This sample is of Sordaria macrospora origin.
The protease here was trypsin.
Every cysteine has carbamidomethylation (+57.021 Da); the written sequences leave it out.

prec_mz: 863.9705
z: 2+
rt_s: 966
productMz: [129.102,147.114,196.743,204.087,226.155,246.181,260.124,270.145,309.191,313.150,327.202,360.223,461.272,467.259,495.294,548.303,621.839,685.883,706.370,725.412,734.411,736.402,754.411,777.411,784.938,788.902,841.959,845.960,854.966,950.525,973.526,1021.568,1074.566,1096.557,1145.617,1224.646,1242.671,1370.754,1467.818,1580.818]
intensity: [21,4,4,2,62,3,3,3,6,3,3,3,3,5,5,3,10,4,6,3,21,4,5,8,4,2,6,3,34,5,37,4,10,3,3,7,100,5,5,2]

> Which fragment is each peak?
| m/z | ion |
|---|---|
| 1242.671 | y13 |
| 226.155 | internal PK |
| 973.526 | y10 |
| 854.966 | p-H2O^2 |
| 734.411 | y15^2 |
| 129.102 | y1-H2O |
| 1074.566 | y11 |
| 621.839 | y13^2 |
| 777.411 | y8 |
| 1224.646 | y13-H2O |
| 309.191 | internal TPK-H2O |
| 706.370 | y7 |
| 1467.818 | y15 |
| 754.411 | b8 |
| 1370.754 | y14 |
| 495.294 | internal PKPAT |
| 950.525 | b10 |
| 467.259 | b5-H2O |
| 147.114 | y1 |
| 736.402 | b8-H2O |
| 784.938 | y16^2 |
| 685.883 | y14^2 |
| 1021.568 | b11 |
| 246.181 | y2 |
| 548.303 | y5 |
| 270.145 | internal PAT |
| 360.223 | y3 |
| 260.124 | b3 |
| 1145.617 | y12 |
| 725.412 | y15-H2O^2 |
| 461.272 | y4 |
| 327.202 | internal TPK |
| 1580.818 | b17 |

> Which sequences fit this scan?
TGTPKPATPVAGTSTNVK (almost certain)

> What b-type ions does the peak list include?
b3, b8, b10, b11 and b17.

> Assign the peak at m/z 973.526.
The peak at m/z 973.526 is assigned to y10, which represents the last 10 residues (PVAGTSTNVK), charge 1+.

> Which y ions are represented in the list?
y1, y2, y3, y4, y5, y7, y8, y10, y11, y12, y13, y14, y15 and y16.

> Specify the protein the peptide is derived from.
UFD1 protein (SMACR_04187, A0A8S8ZMT4), residues 273 to 290.